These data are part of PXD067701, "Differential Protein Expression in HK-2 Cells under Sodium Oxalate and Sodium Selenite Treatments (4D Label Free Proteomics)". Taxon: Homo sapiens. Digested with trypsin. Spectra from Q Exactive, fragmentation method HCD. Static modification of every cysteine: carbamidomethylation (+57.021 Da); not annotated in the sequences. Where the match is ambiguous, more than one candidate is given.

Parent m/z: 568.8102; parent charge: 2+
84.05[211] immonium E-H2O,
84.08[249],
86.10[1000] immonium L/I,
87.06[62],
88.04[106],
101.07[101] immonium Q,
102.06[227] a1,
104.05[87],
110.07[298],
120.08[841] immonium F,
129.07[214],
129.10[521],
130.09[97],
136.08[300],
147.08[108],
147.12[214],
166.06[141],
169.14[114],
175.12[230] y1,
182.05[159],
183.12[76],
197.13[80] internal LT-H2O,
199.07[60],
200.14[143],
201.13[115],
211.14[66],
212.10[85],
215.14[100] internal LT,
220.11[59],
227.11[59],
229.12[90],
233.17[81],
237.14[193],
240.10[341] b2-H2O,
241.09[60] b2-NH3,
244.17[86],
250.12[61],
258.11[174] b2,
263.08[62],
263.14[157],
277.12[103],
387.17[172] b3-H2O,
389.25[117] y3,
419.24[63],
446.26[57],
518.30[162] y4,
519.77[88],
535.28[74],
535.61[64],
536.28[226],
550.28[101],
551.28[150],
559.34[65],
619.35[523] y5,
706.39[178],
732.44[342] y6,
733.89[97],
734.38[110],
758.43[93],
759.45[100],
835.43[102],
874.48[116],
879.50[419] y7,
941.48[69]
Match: EQFLTELTR
Match confidence: firm, 99%
Modifications: none
Theoretical neutral mass: 1135.5873 Da
Error: +16.3 ppm
Explained intensity: 46%
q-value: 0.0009
Protein: Signal recognition particle 14 kDa protein (SRP14, P37108)
Organism: Homo sapiens